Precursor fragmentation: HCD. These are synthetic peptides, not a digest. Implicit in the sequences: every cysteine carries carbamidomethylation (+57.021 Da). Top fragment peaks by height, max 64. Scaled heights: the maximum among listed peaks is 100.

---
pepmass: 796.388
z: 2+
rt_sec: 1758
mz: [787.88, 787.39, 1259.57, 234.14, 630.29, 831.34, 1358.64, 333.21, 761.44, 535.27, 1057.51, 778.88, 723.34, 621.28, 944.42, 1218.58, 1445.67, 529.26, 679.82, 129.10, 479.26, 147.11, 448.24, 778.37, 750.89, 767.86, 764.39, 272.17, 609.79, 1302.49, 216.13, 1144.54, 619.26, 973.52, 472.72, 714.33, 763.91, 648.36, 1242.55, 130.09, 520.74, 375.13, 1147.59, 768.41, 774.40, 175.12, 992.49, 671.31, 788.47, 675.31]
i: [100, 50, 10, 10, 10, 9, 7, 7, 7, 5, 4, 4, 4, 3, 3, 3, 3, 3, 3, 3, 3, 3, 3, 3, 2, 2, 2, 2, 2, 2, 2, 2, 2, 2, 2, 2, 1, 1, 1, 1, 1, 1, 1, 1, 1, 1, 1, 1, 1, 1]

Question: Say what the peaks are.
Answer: y_1 +K 147.11; y_2 +S 234.14; y_3 +V 333.21; y_4 +D 448.24; y_5 +S 535.27; y_6 +L 648.36; y_7 +L 761.44; y_9 +PD 973.52; y_11 +SS 1147.59; b_5 619.26; b_7 +PD 831.34; b_8 +L 944.42; b_8^2 472.72; b_9 +L 1057.51; b_9^2 529.26; b_10 +S 1144.54; b_11 +D 1259.57; b_11^2 630.29; b_12 +V 1358.64; b_12^2 679.82; b_13 +S 1445.67; b_13^2 723.34; y_1-H2O 129.10; y_1-NH3 130.09; y_2-H2O 216.13; b_9-NH3^2 520.74; b_11-NH3 1242.55; b_11-H2O^2 621.28; b_12-NH3^2 671.31; b_13-H2O^2 714.33; precursor-H2O^2 787.39; precursor-NH3^2 787.88

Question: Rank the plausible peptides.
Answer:
- QCRSSPDLLSDVSK - 0.99

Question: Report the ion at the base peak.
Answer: The peak at m/z 787.88 comes from precursor-NH3^2, that is, the whole peptide after loss of ammonia.

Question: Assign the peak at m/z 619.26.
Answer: m/z 619.26 is labelled b_5, which refers to the first 5 residues (QCRSS), charge 1+.

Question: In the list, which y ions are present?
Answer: y1, y2, y3, y4, y5, y6, y7, y9 and y11.

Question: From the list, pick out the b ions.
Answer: b5, b7, b8, b9, b10, b11, b12 and b13.